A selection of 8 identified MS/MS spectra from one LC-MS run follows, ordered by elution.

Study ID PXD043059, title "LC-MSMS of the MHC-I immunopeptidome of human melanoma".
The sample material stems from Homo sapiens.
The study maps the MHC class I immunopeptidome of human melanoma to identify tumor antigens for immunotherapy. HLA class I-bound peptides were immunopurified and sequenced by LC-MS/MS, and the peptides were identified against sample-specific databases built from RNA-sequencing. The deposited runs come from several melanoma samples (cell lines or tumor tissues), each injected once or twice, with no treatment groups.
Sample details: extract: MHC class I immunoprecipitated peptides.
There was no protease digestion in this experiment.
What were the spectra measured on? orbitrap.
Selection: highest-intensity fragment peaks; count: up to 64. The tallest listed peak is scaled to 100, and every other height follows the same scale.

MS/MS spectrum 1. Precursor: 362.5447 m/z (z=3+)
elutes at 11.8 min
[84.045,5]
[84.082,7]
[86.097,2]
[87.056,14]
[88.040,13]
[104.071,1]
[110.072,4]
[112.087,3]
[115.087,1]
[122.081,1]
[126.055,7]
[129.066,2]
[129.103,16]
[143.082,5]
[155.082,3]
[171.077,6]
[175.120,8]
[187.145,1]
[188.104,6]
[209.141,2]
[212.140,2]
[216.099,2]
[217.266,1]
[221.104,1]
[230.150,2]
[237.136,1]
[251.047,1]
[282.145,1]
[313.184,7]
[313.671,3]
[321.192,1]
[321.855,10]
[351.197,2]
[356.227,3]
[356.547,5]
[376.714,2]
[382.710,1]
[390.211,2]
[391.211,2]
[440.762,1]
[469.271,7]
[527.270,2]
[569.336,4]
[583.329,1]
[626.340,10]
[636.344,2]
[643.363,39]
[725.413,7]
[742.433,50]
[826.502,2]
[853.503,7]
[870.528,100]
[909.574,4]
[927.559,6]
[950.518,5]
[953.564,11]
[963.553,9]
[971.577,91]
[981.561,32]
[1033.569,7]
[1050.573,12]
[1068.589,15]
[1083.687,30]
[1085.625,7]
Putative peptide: NTKVPRNTR
P(correct): 99%
Ion assignments:
immonium K-NH3	84.082
a1	87.056
immonium R-NH3	112.087
y1	175.120
a2	188.104
TK-H2O internal	212.140
b2	216.099
TK internal	230.150
y5-H2O(2+)	313.184
y5-NH3(2+)	313.671
y3	390.211
y5-NH3	626.340
y5	643.363
y6-NH3	725.413
y6	742.433
y7-NH3	853.503
y7	870.528
y8-H2O	953.564
y8	971.577
precursor	1085.625

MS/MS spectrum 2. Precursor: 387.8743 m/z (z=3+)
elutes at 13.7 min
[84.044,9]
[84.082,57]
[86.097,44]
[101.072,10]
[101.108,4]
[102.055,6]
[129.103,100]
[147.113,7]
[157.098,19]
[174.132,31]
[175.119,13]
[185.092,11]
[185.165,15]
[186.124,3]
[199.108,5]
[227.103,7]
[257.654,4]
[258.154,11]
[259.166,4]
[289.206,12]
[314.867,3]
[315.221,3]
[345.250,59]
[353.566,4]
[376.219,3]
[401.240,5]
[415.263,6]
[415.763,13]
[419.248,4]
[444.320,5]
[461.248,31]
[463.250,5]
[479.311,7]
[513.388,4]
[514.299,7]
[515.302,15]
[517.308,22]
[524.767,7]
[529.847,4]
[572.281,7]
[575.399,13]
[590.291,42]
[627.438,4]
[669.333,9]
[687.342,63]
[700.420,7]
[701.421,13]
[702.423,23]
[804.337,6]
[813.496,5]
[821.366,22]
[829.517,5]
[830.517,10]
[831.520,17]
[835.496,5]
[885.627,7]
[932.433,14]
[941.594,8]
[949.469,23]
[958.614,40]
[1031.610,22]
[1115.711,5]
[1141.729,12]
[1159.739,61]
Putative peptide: LVKDENSTQK
P(correct): 90%
Ion assignments:
immonium E-H2O	84.044
immonium K-NH3	84.082
immonium L/I	86.097
immonium Q	101.072
immonium K	101.108
immonium E	102.055
y1-H2O	129.103
y1	147.113
a2	185.165
y3	376.219
y4	463.250
y9(2+)	524.767
y7-NH3	804.337
y7	821.366
y8-NH3	932.433
y8	949.469

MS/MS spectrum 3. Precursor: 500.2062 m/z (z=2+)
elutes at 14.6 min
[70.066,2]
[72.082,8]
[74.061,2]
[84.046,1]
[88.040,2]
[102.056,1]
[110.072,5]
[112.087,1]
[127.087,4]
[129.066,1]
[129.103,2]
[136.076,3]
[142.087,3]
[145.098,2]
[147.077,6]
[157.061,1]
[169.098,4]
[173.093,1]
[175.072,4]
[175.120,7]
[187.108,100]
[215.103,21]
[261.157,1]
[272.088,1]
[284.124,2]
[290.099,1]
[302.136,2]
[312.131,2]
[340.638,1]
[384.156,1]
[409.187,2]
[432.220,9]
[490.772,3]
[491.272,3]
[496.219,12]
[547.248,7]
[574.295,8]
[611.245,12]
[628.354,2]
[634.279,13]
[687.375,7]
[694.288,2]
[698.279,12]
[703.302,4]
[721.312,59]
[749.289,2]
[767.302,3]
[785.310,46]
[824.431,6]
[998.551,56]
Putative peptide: DVSSDSSM(ox)R
P(correct): 99%
Ion assignments:
immonium V	72.082
a1	88.040
immonium R-NH3	112.087
SS-CO internal	147.077
SS-H2O internal	157.061
SS internal	175.072
y1	175.120
a2	187.108
b2	215.103
SSD-H2O internal	272.088
b3-H2O	284.124
SSD internal	290.099
b3	302.136
y6-H2O(2+)	340.638
y7-H2O(2+)	384.156
y3	409.187
y4-CH4SO	432.220
y4	496.219
y5-CH4SO	547.248
y5	611.245
y6-CH4SO	634.279
y6	698.279
y7-CH4SO	721.312
y7-H2O	767.302
y7	785.310

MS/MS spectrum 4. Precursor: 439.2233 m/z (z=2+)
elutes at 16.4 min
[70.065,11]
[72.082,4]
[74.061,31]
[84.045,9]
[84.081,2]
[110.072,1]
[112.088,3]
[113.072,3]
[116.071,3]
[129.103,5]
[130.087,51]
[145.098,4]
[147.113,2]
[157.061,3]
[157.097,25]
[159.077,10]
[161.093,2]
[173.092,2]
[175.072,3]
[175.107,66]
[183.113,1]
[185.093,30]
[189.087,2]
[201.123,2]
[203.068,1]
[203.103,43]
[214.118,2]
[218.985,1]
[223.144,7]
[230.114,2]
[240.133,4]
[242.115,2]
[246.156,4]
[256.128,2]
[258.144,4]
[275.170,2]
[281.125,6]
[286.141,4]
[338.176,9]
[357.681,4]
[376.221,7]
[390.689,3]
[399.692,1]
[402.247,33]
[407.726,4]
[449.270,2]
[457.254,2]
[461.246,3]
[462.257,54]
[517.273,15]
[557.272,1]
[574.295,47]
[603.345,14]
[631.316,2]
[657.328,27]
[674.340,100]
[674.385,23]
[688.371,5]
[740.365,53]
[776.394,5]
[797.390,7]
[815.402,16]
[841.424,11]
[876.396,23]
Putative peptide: TTTGDGVAR
P(correct): 99%
Ion assignments:
immonium V	72.082
a1	74.061
immonium R-NH3	112.088
a2	175.107
b2-H2O	185.093
b2	203.103
y2	246.156
b3-H2O	286.141
y7(2+)	338.176
y4	402.247
y5	517.273
y6-NH3	557.272
y6	574.295
y7-H2O	657.328
y8	776.394

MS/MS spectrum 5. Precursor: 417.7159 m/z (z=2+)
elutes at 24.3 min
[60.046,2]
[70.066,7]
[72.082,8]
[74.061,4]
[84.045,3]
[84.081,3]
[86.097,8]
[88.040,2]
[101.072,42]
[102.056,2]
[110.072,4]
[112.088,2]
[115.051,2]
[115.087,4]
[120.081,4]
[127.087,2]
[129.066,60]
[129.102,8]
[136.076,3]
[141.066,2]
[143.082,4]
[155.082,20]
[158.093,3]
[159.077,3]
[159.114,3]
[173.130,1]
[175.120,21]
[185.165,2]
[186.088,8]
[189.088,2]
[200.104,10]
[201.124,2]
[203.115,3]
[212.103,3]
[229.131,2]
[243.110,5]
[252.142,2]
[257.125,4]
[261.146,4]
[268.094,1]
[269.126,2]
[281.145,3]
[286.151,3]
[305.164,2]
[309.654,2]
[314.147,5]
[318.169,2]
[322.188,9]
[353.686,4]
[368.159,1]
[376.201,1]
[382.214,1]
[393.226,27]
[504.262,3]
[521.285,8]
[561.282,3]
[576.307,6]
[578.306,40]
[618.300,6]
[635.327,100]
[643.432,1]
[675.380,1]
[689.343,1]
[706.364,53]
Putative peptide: GAAGGQAFR
P(correct): 99%
Ion assignments:
immonium Q-NH3	84.045
a2	101.072
immonium R-NH3	112.088
GG internal	115.051
AA-CO internal	115.087
immonium F	120.081
b2	129.066
AA internal	143.082
y1-NH3	158.093
y1	175.120
GQ internal	186.088
b3	200.104
a4	229.131
GGQ internal	243.110
b4	257.125
y4(2+)	261.146
y5-NH3(2+)	281.145
a5	286.151
y2-NH3	305.164
y6-NH3(2+)	309.654
b5	314.147
y6(2+)	318.169
y2	322.188
y7(2+)	353.686
y3-NH3	376.201
y3	393.226
y4-NH3	504.262
y4	521.285
y5-NH3	561.282
y5	578.306
y6-NH3	618.300
y6	635.327
y7-NH3	689.343
y7	706.364

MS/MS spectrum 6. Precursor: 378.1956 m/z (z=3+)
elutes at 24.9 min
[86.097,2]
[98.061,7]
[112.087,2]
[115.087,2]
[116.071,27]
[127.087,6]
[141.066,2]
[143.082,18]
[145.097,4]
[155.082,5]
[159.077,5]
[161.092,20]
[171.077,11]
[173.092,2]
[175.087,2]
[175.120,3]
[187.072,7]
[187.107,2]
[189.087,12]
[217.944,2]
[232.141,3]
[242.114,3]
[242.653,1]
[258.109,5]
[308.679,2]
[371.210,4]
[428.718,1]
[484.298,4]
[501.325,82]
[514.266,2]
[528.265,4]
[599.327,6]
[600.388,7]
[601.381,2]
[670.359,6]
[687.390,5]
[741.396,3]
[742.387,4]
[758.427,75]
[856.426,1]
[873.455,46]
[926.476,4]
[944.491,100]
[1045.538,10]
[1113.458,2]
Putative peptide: STADAADLRGR
P(correct): 99%
Ion assignments:
immonium L/I	86.097
immonium R-NH3	112.087
AA-CO internal	115.087
AA internal	143.082
TA-CO internal	145.097
TA-H2O internal	155.082
AD-CO internal	159.077
a2	161.092
b2-H2O	171.077
TA internal	173.092
y1	175.120
AD internal	187.072
b2	189.087
y2	232.141
b3-H2O	242.114
y4-NH3(2+)	242.653
ADA internal	258.109
y5(2+)	308.679
y8-NH3(2+)	428.718
y4-NH3	484.298
y4	501.325
y10-H2O(2+)	514.266
y5-NH3	599.327
y6-NH3	670.359
y6	687.390
y7-NH3	741.396
y7	758.427
y8-NH3	856.426
y8	873.455
y9-H2O	926.476
y9	944.491
y10	1045.538

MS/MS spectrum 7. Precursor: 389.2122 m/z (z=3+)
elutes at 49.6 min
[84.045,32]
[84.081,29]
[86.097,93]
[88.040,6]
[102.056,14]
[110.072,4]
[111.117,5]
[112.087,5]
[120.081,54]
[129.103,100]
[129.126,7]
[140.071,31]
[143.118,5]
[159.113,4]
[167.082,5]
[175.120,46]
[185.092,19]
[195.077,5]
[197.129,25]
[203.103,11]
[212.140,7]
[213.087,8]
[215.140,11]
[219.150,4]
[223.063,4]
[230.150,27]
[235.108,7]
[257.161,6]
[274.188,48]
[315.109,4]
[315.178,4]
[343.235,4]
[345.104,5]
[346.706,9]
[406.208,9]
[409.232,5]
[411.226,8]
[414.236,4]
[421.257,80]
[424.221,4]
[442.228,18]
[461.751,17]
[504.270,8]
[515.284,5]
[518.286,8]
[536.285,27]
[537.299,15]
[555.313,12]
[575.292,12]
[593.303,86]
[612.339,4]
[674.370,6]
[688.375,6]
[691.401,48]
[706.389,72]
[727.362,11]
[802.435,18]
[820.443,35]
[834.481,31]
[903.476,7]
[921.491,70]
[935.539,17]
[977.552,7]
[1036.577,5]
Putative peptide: ETTKLGDFVR
P(correct): 99%
Ion assignments:
immonium E-H2O	84.045
immonium K-NH3	84.081
immonium L/I	86.097
immonium D	88.040
a1	102.056
immonium R-NH3	112.087
immonium F	120.081
y1	175.120
a2	203.103
TK-H2O internal	212.140
b2-H2O	213.087
TK internal	230.150
y2-NH3	257.161
y2	274.188
TKL internal	343.235
y7-NH3(2+)	409.232
KLGD internal	414.236
y3	421.257
b4-H2O	442.228
y4	536.285
b5-H2O	555.313
y5-H2O	575.292
y5	593.303
b6-H2O	612.339
y6-H2O	688.375
y6	706.389
b7-H2O	727.362
y7	834.481
y8	935.539
y9	1036.577

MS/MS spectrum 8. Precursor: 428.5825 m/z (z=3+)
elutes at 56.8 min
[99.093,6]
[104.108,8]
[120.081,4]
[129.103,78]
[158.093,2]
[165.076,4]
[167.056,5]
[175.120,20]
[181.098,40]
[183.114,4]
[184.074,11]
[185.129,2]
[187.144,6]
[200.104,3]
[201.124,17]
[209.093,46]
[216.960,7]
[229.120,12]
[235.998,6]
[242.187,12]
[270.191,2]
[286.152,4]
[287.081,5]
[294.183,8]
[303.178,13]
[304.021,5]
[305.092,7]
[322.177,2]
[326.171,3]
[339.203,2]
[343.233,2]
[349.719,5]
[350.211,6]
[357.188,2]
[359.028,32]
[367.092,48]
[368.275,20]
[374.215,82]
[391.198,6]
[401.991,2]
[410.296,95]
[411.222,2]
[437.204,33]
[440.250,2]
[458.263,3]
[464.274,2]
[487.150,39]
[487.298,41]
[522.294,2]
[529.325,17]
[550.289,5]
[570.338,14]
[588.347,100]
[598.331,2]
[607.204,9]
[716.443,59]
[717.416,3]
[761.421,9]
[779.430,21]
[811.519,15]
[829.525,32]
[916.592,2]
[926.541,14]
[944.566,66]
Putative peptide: EPIDLKTIAQR
P(correct): 99%
Ion assignments:
y1-NH3	158.093
y1	175.120
IA internal	185.129
AQ internal	200.104
ID-CO internal	201.124
b2-H2O	209.093
ID internal	229.120
LK internal	242.187
y2-NH3	286.152
y2	303.178
b3-H2O	322.177
PID internal	326.171
LKT internal	343.233
y6-H2O(2+)	349.719
y6-NH3(2+)	350.211
y3-NH3	357.188
y3	374.215
b4-H2O	437.204
DLKT internal	458.263
y4	487.298
y9(2+)	529.325
b5-H2O	550.289
y5-H2O	570.338
y5	588.347
y6	716.443
b7-H2O	779.430
y7-H2O	811.519
y7	829.525
y8-H2O	926.541